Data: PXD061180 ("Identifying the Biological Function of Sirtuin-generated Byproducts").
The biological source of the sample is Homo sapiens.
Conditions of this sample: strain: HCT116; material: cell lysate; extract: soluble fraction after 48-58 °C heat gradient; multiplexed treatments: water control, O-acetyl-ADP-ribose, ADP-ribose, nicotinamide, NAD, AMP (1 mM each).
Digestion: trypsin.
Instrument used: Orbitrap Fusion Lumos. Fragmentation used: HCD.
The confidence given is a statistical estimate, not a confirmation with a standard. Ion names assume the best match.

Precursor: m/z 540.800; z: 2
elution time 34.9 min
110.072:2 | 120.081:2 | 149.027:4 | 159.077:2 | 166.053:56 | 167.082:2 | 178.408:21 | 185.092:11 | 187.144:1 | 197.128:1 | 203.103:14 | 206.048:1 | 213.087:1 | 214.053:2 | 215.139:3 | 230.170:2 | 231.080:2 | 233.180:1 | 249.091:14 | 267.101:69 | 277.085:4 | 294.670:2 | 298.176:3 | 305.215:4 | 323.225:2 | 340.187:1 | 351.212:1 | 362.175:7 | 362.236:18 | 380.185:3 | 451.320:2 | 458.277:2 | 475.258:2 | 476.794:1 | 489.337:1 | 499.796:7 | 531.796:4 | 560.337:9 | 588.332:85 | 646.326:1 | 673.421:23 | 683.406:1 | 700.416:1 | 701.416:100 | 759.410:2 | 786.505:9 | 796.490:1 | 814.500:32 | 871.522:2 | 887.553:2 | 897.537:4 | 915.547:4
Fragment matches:
m/z 166.053: y1+
m/z 267.101: y2+
m/z 380.185: y3+
m/z 362.236: b1+
m/z 588.332: b3+
m/z 701.416: b4+
m/z 814.500: b5+
m/z 915.547: b6+
m/z 203.103: y2-CH4SO+
m/z 249.091: y2-H2O+
m/z 362.175: y3-H2O+
m/z 475.258: y4-H2O+
m/z 683.406: b4-H2O+
m/z 796.490: b5-H2O+
m/z 897.537: b6-H2O+
m/z 560.337: a3+
m/z 673.421: a4+
m/z 786.505: a5+
m/z 887.553: a6+
m/z 531.796: parent-H2O++
m/z 187.144: internal LT-CO
m/z 197.128: internal LT-H2O
m/z 215.139: internal LT
m/z 340.187: internal PEL
m/z 305.215: tag ion
Peptide: (+304.21)-GPELLTM(+15.99) (confidence 99%)
Modifications: a TMTpro tag on the N-terminus and oxidation on M7 | Calculated monoisotopic mass: 1079.5857 Da | Intensity explained: 84% | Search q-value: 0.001 | Protein: Transitional endoplasmic reticulum ATPase (VCP, P55072) | Organism: Homo sapiens | Observed mass: 1079.585 Da | Order taken from the database: P2-E3